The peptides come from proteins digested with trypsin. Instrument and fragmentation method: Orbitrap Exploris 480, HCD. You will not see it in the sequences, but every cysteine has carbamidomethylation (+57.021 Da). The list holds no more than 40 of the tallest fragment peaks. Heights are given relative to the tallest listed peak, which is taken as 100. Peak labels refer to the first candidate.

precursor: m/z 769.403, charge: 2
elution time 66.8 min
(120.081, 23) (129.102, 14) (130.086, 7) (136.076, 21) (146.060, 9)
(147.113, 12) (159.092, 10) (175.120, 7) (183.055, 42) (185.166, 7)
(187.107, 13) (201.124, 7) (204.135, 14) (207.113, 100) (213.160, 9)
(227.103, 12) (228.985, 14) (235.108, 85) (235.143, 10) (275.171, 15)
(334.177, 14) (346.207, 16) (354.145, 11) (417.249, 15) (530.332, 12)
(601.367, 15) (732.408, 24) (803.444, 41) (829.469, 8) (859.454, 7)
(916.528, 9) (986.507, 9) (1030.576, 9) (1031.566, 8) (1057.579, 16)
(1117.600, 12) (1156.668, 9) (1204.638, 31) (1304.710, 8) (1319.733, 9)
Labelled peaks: 147.113 y1, 204.135 y2, 275.171 y3, 346.207 y4, 417.249 y5, 530.332 y6, 601.367 y7, 732.408 y8, 803.444 y9, 916.528 y10, 1030.576 y11, 1117.600 y12, 1204.638 y13, 235.108 b2, 334.177 b3, 129.102 y1-H2O, 130.086 y1-NH3, 187.107 y2-NH3, 207.113 a2, 120.081 immonium F
Match: SFVSSNLAMALAAAGK [high]
Mods: none; Molecular formula: C67H112N18O21S; Calculated monoisotopic mass: 1536.7970 Da; Backbone bonds with an ion: 14 of 15